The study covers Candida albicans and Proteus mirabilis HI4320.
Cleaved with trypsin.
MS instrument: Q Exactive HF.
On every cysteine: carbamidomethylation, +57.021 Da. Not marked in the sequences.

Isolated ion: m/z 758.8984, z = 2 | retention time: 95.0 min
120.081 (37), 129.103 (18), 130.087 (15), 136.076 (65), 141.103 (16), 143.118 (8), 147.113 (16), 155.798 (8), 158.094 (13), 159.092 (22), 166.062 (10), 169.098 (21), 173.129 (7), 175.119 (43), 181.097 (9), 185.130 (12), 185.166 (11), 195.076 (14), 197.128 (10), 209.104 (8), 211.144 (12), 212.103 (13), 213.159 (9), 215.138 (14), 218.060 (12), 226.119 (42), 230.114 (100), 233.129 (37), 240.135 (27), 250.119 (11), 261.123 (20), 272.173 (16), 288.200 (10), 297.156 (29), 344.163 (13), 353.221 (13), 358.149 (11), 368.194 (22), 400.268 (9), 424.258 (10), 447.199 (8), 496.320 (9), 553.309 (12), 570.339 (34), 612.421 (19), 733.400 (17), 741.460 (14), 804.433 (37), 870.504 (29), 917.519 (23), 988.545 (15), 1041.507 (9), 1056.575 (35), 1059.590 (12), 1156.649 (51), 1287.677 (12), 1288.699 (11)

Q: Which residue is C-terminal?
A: Arginine (R).

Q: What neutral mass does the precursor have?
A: 1515.782 Da, from (m/z − 1.00728) × 2.

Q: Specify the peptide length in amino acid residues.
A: 14 residues long.

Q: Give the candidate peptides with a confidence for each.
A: TQMPAALAYPLQGR, 0.99

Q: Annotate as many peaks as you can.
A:
136.08 immonium Y
158.09 y1-NH3
175.12 y1
212.10 b2-H2O
230.11 b2
240.14 int. PAA
353.22 int. PAAL
424.26 int. PAALA
553.31 y5-NH3
570.34 y5
733.40 y6
804.43 y7
917.52 y8
988.55 y9
1059.59 y10
1156.65 y11
1287.68 y12
Probably mixed in: VTPYWEEVIKPR, 2+, precursor 758.91. Ions: y2 272.17, y3 400.27, y5 612.42, y6 741.46, y7 870.50